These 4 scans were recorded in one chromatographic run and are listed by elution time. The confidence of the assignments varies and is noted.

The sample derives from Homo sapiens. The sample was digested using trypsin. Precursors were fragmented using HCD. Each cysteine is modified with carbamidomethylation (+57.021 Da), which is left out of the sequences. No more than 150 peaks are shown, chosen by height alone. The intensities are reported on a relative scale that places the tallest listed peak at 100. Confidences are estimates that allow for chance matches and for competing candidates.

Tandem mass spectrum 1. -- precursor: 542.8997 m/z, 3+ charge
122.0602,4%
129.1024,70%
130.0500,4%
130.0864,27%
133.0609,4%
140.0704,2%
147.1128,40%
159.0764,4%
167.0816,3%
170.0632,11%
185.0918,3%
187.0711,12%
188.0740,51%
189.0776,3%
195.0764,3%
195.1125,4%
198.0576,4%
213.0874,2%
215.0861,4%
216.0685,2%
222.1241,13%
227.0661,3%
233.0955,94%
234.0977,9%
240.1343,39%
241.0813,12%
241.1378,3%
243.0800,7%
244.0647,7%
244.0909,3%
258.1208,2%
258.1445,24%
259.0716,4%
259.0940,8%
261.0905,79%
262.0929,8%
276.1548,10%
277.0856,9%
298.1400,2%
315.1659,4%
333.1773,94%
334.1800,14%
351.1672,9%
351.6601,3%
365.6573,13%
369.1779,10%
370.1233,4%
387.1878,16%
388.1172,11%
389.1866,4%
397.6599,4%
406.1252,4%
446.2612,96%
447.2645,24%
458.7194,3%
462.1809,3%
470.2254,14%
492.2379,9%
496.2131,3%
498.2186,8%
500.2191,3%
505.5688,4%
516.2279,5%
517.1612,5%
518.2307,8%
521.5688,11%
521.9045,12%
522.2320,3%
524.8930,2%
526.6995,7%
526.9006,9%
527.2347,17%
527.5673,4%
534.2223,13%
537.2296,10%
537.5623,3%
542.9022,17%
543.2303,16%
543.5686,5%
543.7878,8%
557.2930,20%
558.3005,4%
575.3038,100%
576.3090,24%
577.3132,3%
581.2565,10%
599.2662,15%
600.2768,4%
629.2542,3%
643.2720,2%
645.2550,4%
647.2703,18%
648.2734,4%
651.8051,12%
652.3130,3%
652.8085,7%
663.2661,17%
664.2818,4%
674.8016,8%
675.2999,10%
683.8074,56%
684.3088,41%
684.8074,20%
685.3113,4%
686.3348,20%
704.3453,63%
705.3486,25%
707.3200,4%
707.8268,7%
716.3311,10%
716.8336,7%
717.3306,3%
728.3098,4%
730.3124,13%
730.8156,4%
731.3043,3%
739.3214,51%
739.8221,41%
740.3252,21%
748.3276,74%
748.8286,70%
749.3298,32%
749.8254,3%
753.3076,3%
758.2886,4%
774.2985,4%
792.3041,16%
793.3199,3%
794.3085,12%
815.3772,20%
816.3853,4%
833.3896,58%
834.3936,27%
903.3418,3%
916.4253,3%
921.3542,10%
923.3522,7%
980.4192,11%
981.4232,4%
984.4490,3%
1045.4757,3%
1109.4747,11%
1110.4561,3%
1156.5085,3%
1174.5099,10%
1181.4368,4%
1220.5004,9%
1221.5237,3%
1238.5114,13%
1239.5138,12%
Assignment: MEKEEM(ox)EEELGEK
Certainty: 99%
Interpreted peaks:
147.1128 y1
276.1548 y2
333.1773 y3
446.2612 y4
575.3038 y5
704.3453 y6
833.3896 y7
980.4192 y8
1109.4747 y9
1238.5114 y10
683.8074 y11^2+
748.3276 y12^2+
261.0905 b2
389.1866 b3
518.2307 b4
647.2703 b5
794.3085 b6
397.6599 b6^2+
923.3522 b7
462.1809 b7^2+
526.6995 b8^2+
1181.4368 b9
129.1024 y1-H2O
130.0864 y1-NH3
258.1445 y2-H2O
315.1659 y3-H2O
557.2930 y5-H2O
686.3348 y6-H2O
815.3772 y7-H2O
916.4253 y8-CH4SO
1045.4757 y9-CH4SO
1174.5099 y10-CH4SO
1220.5004 y10-H2O
651.8051 y11-CH4SO^2+
674.8016 y11-H2O^2+
675.2999 y11-NH3^2+
716.3311 y12-CH4SO^2+
739.3214 y12-H2O^2+
243.0800 b2-H2O
500.2191 b4-H2O
629.2542 b5-H2O
730.3124 b6-CH4SO
233.0955 a2
521.5688 precursor-CH4SO^3+
537.2296 precursor-NH3^3+
542.9022 precursor^3+
159.0764 internal-GE-CO
187.0711 internal-GE
241.0813 internal-EE-H2O
259.0940 internal-EE
277.0856 internal-EM(ox)
369.1779 internal-EKE-H2O
387.1878 internal-EKE
388.1172 internal-EEM(ox)-H2O
406.1252 internal-EEM(ox)
516.2279 internal-EKEE
534.2223 internal-KEEM(ox)
234.0977 a2 13C
262.0929 b2 13C
334.1800 y3 13C
447.2645 y4 13C
521.9045 precursor-CH4SO^3+ 13C
537.5623 precursor-NH3^3+ 13C
558.3005 y5-H2O 13C
576.3090 y5 13C
577.3132 y5 13C2
648.2734 b5 13C
684.3088 y11^2+ 13C
684.8074 y11^2+ 13C2
685.3113 y11^2+ 13C3
705.3486 y6 13C
716.8336 y12-CH4SO^2+ 13C
717.3306 y12-CH4SO^2+ 13C2
739.8221 y12-H2O^2+ 13C
740.3252 y12-H2O^2+ 13C2
748.8286 y12^2+ 13C
749.3298 y12^2+ 13C2
749.8254 y12^2+ 13C3
816.3853 y7-H2O 13C
834.3936 y7 13C
981.4232 y8 13C
1239.5138 y10 13C

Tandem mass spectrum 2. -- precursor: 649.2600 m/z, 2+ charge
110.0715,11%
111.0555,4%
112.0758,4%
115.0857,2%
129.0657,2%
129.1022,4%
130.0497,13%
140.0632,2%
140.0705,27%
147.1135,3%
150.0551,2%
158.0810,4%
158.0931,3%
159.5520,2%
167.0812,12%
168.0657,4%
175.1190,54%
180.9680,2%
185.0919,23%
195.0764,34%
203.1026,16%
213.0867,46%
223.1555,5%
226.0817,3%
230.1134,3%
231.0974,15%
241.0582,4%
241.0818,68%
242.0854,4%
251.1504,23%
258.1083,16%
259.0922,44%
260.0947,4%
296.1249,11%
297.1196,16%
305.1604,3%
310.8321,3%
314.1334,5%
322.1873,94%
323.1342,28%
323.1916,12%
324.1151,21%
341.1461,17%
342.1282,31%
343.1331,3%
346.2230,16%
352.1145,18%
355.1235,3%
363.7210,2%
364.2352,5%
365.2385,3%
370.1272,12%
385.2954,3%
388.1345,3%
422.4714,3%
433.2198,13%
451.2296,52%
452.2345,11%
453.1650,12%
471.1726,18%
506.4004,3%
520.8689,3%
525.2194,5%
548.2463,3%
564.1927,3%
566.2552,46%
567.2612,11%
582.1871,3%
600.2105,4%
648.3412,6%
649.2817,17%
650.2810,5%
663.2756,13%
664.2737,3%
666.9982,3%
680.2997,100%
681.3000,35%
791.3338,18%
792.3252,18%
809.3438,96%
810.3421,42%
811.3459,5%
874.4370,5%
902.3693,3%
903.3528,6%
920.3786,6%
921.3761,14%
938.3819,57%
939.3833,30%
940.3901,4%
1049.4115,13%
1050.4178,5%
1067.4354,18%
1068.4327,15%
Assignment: ETQ(deam)EENDEFR
Certainty: 99%
Interpreted peaks:
175.1190 y1
322.1873 y2
451.2296 y3
566.2552 y4
680.2997 y5
809.3438 y6
938.3819 y7
1067.4354 y8
231.0974 b2
158.0931 y1-NH3
305.1604 y2-NH3
433.2198 y3-H2O
548.2463 y4-H2O
663.2756 y5-NH3
791.3338 y6-H2O
920.3786 y7-H2O
1049.4115 y8-H2O
213.0867 b2-H2O
342.1282 b3-H2O
471.1726 b4-H2O
600.2105 b5-H2O
203.1026 a2
241.0818 internal-Q(deam)E-H2O
259.0922 internal-Q(deam)E
370.1272 internal-Q(deam)EE-H2O
388.1345 internal-Q(deam)EE
242.0854 internal-Q(deam)E-H2O 13C
260.0947 internal-Q(deam)E 13C
323.1916 y2 13C
343.1331 b3-H2O 13C
452.2345 y3 13C
567.2612 y4 13C
664.2737 y5-NH3 13C
681.3000 y5 13C
810.3421 y6 13C
811.3459 y6 13C2
939.3833 y7 13C
940.3901 y7 13C2
1050.4178 y8-H2O 13C
1068.4327 y8 13C

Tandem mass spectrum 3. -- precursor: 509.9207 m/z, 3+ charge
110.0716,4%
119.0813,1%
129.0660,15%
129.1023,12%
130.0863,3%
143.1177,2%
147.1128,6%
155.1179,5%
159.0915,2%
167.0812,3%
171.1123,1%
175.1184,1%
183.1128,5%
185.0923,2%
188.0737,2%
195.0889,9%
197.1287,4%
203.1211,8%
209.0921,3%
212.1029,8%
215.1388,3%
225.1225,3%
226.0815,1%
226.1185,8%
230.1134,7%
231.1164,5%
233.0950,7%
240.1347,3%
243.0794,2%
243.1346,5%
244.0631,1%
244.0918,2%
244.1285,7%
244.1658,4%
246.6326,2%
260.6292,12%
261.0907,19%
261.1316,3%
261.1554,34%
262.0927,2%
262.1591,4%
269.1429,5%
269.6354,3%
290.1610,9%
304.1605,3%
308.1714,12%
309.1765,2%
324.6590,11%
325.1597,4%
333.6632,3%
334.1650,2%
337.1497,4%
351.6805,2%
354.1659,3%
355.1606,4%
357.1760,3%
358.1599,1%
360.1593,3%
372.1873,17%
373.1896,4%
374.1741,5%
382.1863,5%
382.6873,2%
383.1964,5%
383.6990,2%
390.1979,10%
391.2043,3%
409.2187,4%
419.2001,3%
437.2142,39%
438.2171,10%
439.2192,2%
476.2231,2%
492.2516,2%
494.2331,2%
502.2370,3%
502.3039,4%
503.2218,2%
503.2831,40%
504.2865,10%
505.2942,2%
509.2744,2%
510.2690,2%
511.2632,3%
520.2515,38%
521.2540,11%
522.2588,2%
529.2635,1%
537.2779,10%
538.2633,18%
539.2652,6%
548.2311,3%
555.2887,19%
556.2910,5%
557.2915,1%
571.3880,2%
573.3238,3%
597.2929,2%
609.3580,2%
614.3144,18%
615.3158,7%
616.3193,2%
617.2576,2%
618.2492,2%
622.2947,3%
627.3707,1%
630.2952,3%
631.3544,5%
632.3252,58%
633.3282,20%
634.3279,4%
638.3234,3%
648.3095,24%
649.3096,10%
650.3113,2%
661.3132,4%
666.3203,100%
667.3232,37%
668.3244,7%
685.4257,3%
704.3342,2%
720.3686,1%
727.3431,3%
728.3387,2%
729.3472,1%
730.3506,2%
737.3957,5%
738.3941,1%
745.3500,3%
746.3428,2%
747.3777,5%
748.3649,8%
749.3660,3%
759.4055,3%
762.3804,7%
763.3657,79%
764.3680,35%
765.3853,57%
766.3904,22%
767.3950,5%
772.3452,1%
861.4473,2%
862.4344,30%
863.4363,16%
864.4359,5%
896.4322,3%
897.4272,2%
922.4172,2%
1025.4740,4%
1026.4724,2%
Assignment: HGLETQVMELQ(deam)NK
Certainty: 98%
Interpreted peaks:
147.1128 y1
261.1554 y2
390.1979 y3
503.2831 y4
632.3252 y5
763.3657 y6
382.1863 y6^2+
862.4344 y7
195.0889 b2
308.1714 b3
437.2142 b4
538.2633 b5
269.6354 b5^2+
666.3203 b6
333.6632 b6^2+
765.3853 b7
383.1964 b7^2+
896.4322 b8
1025.4740 b9
129.1023 y1-H2O
130.0863 y1-NH3
244.1285 y2-NH3
372.1873 y3-H2O
614.3144 y5-H2O
745.3500 y6-H2O
746.3428 y6-NH3
290.1610 b3-H2O
419.2001 b4-H2O
520.2515 b5-H2O
260.6292 b5-H2O^2+
648.3095 b6-H2O
324.6590 b6-H2O^2+
747.3777 b7-H2O
748.3649 b7-NH3
409.2187 a4
510.2690 a5
638.3234 a6
737.3957 a7
143.1177 internal-GL-CO
171.1123 internal-GL
203.1211 internal-VM-CO
212.1029 internal-TQ-H2O
215.1388 internal-LE-CO
225.1225 internal-LE-H2O
230.1134 internal-TQ
231.1164 internal-VM
233.0950 internal-ME-CO
243.0794 internal-ME-H2O
243.1346 internal-LE
244.0918 internal-Q(deam)N
261.0907 internal-ME
357.1760 internal-LQ(deam)N
360.1593 internal-VME
374.1741 internal-MEL
110.0716 imm(H)
261.1316 b5-H2O^2+ 13C
262.0927 internal-ME 13C
262.1591 y2 13C
309.1765 b3 13C
325.1597 b6-H2O^2+ 13C
334.1650 b6^2+ 13C
373.1896 y3-H2O 13C
382.6873 y6^2+ 13C
383.6990 b7^2+ 13C
391.2043 y3 13C
438.2171 b4 13C
439.2192 b4 13C2
504.2865 y4 13C
505.2942 y4 13C2
521.2540 b5-H2O 13C
522.2588 b5-H2O 13C2
539.2652 b5 13C
615.3158 y5-H2O 13C
616.3193 y5-H2O 13C2
633.3282 y5 13C
634.3279 y5 13C2
649.3096 b6-H2O 13C
650.3113 b6-H2O 13C2
667.3232 b6 13C
668.3244 b6 13C2
738.3941 a7 13C
749.3660 b7-NH3 13C
764.3680 y6 13C
766.3904 b7 13C
767.3950 b7 13C2
863.4363 y7 13C
864.4359 y7 13C2
1026.4724 b9 13C

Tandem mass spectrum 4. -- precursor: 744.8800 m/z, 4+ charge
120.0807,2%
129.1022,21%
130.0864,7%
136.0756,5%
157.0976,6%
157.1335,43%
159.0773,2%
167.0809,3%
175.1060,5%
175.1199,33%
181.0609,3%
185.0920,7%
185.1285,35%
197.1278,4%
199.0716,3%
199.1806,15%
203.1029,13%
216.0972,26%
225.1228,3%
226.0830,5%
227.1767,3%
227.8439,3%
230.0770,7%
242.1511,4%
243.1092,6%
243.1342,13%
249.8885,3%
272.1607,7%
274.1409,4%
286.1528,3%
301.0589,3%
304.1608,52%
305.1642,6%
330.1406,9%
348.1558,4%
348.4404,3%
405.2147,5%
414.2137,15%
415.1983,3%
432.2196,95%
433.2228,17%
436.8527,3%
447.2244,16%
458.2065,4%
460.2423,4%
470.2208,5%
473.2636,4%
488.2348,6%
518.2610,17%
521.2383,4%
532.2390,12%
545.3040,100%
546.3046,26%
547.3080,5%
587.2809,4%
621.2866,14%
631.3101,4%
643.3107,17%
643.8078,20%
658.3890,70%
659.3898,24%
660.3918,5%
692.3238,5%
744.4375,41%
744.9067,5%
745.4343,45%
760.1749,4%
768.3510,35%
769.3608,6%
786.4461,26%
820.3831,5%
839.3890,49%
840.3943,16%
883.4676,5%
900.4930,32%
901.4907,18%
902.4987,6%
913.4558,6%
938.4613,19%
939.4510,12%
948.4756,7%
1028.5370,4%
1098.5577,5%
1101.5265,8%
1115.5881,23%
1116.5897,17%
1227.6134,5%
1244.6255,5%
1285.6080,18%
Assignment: LASSEGFQKPSASLSQLESQNQLLQER isolated at M+1
Certainty: 80%
Other contenders: LASSEGFQKPSASLSQ(deam)LESQNQLLQER 5%
Either deamidation, or the instrument picked a heavier isotope.
Interpreted peaks (top candidate):
175.1199 y1
304.1608 y2
432.2196 y3
545.3040 y4
658.3890 y5
786.4461 y6
900.4930 y7
1115.5881 y9
1244.6255 y10
185.1285 b2
272.1607 b3
488.2348 b5
692.3238 b7
820.3831 b8
948.4756 b9
286.1528 y2-H2O
414.2137 y3-H2O
415.1983 y3-NH3
883.4676 y7-NH3
1098.5577 y9-NH3
470.2208 b5-H2O
157.1335 a2
460.2423 a5
157.0976 internal-PS-CO
159.0773 internal-AS
167.0809 internal-PS-H2O
185.0920 internal-PS
199.1806 internal-LL-CO
216.0972 internal-SQ
225.1228 internal-LE-H2O
227.1767 internal-LL
242.1511 internal-QL
243.1092 internal-QN
243.1342 internal-LE
330.1406 internal-SQN
120.0807 imm(F)
305.1642 y2 13C
433.2228 y3 13C
546.3046 y4 13C
547.3080 y4 13C2
659.3898 y5 13C
660.3918 y5 13C2
901.4907 y7 13C
902.4987 y7 13C2
1116.5897 y9 13C